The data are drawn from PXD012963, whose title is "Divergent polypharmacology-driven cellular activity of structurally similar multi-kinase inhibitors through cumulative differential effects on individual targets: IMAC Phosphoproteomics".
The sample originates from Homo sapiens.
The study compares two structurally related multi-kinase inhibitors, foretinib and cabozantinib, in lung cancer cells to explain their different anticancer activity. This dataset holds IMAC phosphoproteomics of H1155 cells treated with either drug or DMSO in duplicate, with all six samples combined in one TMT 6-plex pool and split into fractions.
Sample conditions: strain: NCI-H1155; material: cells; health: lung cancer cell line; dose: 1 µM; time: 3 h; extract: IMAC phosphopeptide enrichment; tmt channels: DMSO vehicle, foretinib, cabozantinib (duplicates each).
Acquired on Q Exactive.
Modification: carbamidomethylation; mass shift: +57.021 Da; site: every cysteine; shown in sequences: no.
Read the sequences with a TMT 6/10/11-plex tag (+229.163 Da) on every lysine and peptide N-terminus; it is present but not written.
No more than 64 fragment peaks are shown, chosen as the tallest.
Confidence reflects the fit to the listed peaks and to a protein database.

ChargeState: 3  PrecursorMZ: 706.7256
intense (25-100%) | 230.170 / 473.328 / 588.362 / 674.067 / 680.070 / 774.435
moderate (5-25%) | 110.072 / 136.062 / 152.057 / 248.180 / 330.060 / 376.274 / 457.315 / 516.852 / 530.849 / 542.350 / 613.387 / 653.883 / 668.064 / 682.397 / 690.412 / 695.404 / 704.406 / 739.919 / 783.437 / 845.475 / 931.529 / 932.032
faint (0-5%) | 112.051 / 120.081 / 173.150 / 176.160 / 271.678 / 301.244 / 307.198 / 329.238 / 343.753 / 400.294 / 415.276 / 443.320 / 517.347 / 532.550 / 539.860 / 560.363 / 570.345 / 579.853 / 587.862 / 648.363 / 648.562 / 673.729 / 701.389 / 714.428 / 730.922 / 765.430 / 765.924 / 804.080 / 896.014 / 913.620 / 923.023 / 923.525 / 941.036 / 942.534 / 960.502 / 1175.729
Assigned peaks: {"376.274": "y(1) +K", "473.328": "y(2) +P", "329.238": "b(1) +V", "343.753": "b(2)++ +K", "400.294": "b(3)++ +L", "913.620": "b(4) +N", "457.315": "b(4)++", "530.849": "b(5)++ +F", "1175.729": "b(6) +D", "588.362": "b(6)++", "653.883": "b(7)++ +M", "704.406": "b(8)++ +T", "739.919": "b(9)++ +A", "542.350": "y(3)-H3PO4", "271.678": "y(3)-H3PO4++", "613.387": "y(4)-H3PO4", "307.198": "y(4)-H3PO4++", "714.428": "y(5)-H3PO4", "845.475": "y(6)-H3PO4", "960.502": "y(7)-H3PO4", "579.853": "b(6)-NH3++", "695.404": "b(8)-H2O++", "730.922": "b(9)-H2O++", "774.435": "b(10)-H3PO4++", "301.244": "a(1)", "674.067": "parent-H3PO4+++", "120.081": "imm. F", "230.170": "intact tag"}
Putative IDs:
- VKLNFDMTAS(+79.97)PK | 0.98
Modified residues: phosphorylation on S10; Mass error: -0.7 ppm; Matched intensity: 68%; Protein: MYND-type zinc finger-containing chromatin reader ZMYND8 (ZMYND8, Q9ULU4); Residues: 397-408; Species: Homo sapiens; Precursor neutral mass: 2117.155 Da